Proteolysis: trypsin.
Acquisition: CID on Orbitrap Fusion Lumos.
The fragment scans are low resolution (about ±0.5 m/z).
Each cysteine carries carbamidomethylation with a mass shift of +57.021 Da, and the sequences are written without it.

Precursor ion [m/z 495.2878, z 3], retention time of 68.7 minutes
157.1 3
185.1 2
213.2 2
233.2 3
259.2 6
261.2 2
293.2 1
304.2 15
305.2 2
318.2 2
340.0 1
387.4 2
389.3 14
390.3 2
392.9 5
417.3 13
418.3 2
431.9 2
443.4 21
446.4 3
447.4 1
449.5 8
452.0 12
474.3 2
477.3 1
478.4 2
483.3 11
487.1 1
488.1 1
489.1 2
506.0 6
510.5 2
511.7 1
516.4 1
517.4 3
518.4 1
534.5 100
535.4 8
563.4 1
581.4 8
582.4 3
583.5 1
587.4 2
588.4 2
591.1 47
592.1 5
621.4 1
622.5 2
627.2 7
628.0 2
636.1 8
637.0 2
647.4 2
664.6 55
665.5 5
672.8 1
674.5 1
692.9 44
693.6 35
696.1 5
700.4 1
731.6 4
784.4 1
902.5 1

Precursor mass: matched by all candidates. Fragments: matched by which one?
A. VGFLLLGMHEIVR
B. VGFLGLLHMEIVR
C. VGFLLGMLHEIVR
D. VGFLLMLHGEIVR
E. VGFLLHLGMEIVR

Pick B, VGFLGLLHMEIVR. Compare the matched b and y ions: 14 for A, 18 for B, 13 for C, 11 for D and 13 for E.

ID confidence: confident, 99%
Peak identities: 304.2 (b3); 389.3 (a4); 392.9 (y6²⁺); 417.3 (b4); 418.3 (b4 M+1); 443.4 (y11³⁺); 449.5 (y7²⁺); 506.0 (y8²⁺); 534.5 (y9²⁺); 587.4 (b6); 591.1 (y10²⁺); 647.4 (y5); 664.6 (y11²⁺); 692.9 (y12²⁺)